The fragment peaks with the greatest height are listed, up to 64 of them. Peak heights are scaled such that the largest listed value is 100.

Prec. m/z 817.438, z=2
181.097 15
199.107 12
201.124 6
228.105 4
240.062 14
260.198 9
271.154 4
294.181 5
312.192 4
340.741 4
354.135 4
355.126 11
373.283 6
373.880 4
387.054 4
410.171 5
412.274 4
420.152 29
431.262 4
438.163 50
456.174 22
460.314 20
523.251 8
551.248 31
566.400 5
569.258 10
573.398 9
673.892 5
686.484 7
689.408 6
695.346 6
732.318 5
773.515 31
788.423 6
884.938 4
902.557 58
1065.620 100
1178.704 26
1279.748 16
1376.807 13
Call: (+27.99)-NDPTLYESIISLLK
Confidence: high
Other contenders: none found
PTMs: formylation on the N-terminus | Elemental formula: C74H120N16O25 | Monoisotopic mass: 1632.8611 Da | Bond coverage: 11 of 13 | Protein: Coatomer subunit gamma (SEC21, P32074) | Position in protein: 522-535 | Species: Saccharomyces cerevisiae
Assigned peaks:
mz,ion
181.097,int PT-H2O
199.107,int PT
201.124,int SI
240.062,b2-H2O
260.198,y2
294.181,int PTL-H2O
312.192,int PTL
355.126,b3
373.283,y3
438.163,b4-H2O
456.174,b4
460.314,y4
551.248,b5-H2O
569.258,b5
573.398,y5
686.484,y6
732.318,b6
773.515,y7
902.557,y8
1065.620,y9
1178.704,y10
1279.748,y11
1376.807,y12

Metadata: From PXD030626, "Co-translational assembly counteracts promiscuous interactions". Species sampled: Saccharomyces cerevisiae. Sample details: material: affinity pull-down eluate. Cleavage enzyme: trypsin. Instrument | Orbitrap Fusion Lumos. Multiply charged fragments may be listed at their singly charged m/z, since the data were charge-deconvoluted.